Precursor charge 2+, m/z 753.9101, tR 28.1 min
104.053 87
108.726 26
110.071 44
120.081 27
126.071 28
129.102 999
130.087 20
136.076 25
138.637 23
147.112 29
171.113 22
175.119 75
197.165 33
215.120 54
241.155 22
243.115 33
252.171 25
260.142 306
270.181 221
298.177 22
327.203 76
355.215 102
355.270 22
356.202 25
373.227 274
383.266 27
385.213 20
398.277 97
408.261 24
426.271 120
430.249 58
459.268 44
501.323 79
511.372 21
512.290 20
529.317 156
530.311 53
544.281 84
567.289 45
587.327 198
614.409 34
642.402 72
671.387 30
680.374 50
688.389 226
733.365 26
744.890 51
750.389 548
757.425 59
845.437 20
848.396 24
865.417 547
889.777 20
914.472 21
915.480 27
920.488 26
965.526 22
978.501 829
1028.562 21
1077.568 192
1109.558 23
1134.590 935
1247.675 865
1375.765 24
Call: MKLGVIDYGAGNLR - 99%
PTMs: none; Theoretical neutral mass: 1505.8024 Da; Mass error: +2.1 ppm; Cleavages seen: 10 of 13; Source protein: Imidazole glycerol phosphate synthase subunit HisH (hisH, B2UL24); Protein's organism: Akkermansia muciniphila
Ion assignments:
1134.59	y11
1247.68	y12
978.50	y9
750.39	y7
865.42	y8
260.14	b2
373.23	b3
688.39	y13 2+
270.18	int LGV
587.33	y6
1077.57	y10
529.32	b5
355.22	b3-H2O
398.28	int KLGV
104.05	imm(M)
544.28	b11-H2O 2+
501.32	a5
175.12	y1
642.40	b6
757.43	b7
430.25	b4
459.27	y4
614.41	a6
243.12	b2-NH3
383.27	int LGVI
733.37	y7-NH3
920.49	b8
136.08	imm(Y)
356.20	b3-NH3
1375.77	y13
848.40	y8-NH3
171.11	int LG
512.29	b5-NH3

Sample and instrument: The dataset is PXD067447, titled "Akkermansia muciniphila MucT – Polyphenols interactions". Origin (species): Akkermansia muciniphila ATCC BAA-835. The digestion used trypsin. The instrument was Orbitrap Exploris 480, and the fragmentation method was HCD.